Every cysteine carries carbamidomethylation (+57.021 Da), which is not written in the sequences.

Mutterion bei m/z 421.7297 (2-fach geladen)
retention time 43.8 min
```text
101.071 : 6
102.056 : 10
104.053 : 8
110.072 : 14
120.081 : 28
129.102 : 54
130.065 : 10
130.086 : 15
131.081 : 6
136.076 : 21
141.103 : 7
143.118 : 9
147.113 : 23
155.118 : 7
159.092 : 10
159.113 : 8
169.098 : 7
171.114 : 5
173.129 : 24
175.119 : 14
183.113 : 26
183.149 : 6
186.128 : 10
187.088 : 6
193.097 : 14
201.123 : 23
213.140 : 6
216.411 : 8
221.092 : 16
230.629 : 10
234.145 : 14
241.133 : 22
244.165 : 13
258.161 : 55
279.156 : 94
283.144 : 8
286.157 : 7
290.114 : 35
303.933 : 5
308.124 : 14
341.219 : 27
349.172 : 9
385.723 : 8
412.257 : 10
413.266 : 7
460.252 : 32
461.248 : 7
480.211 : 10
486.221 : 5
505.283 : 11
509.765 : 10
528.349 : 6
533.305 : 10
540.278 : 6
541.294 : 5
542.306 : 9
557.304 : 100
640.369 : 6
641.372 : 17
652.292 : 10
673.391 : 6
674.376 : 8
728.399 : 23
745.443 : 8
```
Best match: WVPPTSR (prob. 55%)
Peak annotations: 175.12 = y1 +R | 460.25 = y4 +PTS | 230.63 = y4++ | 557.30 = y5 +P | 279.16 = y5++ | 286.16 = b2 +WV | 540.28 = y5-NH3 | 258.16 = a2 | 159.09 = immonium W
Likely interfering peptide: LSVEAPPK/2 at m/z 420.74, with 147.11 = y1 | 201.12 = b2 | 244.17 = y2 | 341.22 = y3 | 412.26 = y4 | 541.29 = y5 | 640.37 = y6

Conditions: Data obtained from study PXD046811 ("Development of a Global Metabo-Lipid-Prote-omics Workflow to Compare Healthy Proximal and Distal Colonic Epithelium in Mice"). The sample under study is from Mus musculus. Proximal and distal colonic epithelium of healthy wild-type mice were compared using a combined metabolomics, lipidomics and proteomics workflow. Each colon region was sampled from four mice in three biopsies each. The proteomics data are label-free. The sample: genotype: wild type; health: healthy. Digested with trypsin. Acquired on Q Exactive HF-X with HCD.